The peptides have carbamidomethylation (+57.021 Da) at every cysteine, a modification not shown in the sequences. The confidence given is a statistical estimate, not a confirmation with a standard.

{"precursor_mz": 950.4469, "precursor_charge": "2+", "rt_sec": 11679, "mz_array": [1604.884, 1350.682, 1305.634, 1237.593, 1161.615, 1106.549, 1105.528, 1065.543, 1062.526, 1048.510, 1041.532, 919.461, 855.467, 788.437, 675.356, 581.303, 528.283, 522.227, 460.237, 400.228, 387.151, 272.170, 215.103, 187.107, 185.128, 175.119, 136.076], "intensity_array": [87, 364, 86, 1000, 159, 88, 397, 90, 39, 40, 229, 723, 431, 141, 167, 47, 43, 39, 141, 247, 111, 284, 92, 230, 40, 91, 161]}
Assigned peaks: {"175.119": "y_1", "272.170": "y_2", "400.228": "y_4", "528.283": "y_5", "675.356": "y_6", "788.437": "y_7", "1065.543": "y_9", "1237.593": "y_11", "1350.682": "y_12", "215.103": "b_2", "387.151": "b_4", "1048.510": "y_9-NH3", "187.107": "a_2", "136.076": "Y immonium"}
Rank 1: DVGDYLGDNYLFQGAPR
Confidence: secure
Mods: none
Precursor mass error: -0.3 ppm
Share of listed intensity explained: 55%
Backbone bonds with an ion: 11 of 16
Protein's organism: Pseudomonas putida
Order not fixed by the main ion series: D1-V2, G3-D4, G7-D8, N9-Y10, G14-A15

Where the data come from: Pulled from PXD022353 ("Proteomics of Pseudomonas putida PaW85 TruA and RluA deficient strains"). The sample under study is from Pseudomonas putida KT2440. Protease used: trypsin. Acquisition was done on LTQ Orbitrap XL.